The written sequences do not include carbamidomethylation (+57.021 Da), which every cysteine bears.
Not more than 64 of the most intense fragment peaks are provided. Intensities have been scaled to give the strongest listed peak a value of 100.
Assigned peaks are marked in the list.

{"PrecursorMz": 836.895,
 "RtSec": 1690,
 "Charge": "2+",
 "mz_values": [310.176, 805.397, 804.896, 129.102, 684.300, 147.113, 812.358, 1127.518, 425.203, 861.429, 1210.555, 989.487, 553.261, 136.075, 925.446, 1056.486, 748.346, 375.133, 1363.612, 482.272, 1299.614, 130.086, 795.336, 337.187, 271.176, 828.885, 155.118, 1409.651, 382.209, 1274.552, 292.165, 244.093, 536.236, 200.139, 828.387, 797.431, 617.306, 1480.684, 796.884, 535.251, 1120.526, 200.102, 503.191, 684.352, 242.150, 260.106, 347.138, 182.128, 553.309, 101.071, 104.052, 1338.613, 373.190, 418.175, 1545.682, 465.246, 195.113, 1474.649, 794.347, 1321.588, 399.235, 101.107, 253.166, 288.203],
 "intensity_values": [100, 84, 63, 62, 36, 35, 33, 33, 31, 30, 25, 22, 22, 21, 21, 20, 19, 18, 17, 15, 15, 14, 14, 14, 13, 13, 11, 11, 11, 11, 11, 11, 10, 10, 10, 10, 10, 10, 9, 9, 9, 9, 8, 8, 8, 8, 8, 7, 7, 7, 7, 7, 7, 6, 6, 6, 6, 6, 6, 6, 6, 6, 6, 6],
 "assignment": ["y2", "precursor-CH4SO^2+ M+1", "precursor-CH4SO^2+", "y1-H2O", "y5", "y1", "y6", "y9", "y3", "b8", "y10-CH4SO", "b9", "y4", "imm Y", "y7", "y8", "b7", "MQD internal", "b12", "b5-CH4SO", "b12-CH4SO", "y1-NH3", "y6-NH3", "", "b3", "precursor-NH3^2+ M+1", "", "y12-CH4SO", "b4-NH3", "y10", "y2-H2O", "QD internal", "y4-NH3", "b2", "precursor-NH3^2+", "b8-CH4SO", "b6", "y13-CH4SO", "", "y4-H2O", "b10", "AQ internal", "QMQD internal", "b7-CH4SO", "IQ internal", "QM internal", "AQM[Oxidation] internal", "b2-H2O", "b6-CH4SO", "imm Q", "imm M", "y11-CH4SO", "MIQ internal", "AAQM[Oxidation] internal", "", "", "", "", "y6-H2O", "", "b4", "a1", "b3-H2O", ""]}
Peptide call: KAAQM[Oxidation]AMIQMQDYK
Conf.: secure
PTMs: oxidation on M5 | Chemical formula: C70H117N19O22S3 | Theoretical neutral mass: 1671.7783 Da | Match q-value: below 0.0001 | Neutral mass: 1671.775 Da | Residues the ladder does not order: K1-A2

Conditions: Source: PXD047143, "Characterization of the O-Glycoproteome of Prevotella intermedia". The sample originates from Prevotella intermedia ATCC 25611 = DSM 20706. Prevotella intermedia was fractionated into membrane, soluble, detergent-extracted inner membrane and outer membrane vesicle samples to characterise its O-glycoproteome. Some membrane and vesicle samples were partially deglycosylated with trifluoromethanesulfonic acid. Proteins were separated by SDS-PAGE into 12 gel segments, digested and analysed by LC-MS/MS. Conditions of this sample: strain: ATCC 25611. Protease used: trypsin. Spectra from Orbitrap Fusion Lumos.